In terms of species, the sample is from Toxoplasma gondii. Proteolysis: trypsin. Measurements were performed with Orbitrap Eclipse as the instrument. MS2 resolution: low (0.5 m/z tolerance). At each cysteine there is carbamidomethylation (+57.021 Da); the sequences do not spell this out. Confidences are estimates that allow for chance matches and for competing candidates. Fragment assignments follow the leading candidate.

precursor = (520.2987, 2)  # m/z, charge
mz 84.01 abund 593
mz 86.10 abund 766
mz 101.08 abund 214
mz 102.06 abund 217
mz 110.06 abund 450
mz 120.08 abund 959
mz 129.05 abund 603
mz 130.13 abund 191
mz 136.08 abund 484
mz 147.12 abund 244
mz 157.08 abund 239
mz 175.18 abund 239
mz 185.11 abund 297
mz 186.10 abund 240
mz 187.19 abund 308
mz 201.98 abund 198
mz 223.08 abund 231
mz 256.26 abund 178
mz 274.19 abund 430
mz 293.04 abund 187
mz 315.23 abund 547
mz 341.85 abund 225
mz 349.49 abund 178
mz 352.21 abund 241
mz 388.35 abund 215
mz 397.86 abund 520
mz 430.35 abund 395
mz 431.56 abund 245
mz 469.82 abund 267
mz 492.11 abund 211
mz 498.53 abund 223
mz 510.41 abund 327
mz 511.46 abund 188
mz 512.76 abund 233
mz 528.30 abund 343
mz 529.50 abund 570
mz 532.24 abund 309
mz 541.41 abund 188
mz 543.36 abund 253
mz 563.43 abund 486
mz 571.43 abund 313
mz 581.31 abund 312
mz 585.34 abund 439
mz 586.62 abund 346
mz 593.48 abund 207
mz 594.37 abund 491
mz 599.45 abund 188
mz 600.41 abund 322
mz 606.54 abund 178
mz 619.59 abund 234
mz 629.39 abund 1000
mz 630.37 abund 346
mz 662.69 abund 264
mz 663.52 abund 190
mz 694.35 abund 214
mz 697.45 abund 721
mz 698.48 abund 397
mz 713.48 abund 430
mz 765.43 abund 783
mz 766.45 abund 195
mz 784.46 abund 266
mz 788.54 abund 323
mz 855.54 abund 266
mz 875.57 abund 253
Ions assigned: 157.08: a2 or y1-H2O, 175.18: y1, 185.11: b2, 256.26: b3, 274.19: y2, 585.34: y5, 713.48: y7, 784.46: y8, 855.54: y9
Possible sequences:
- LAAAGAPVDVR - high
Mods: none; Formula: C45H78N14O14; Monoisotopic mass: 1038.5822 Da; Precursor mass error: +0.6 ppm; Explained intensity: 13%; Bonds covered: 6 of 10; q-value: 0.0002; Order not shown by the fragments: L1-A2, G5-A6, P7-D9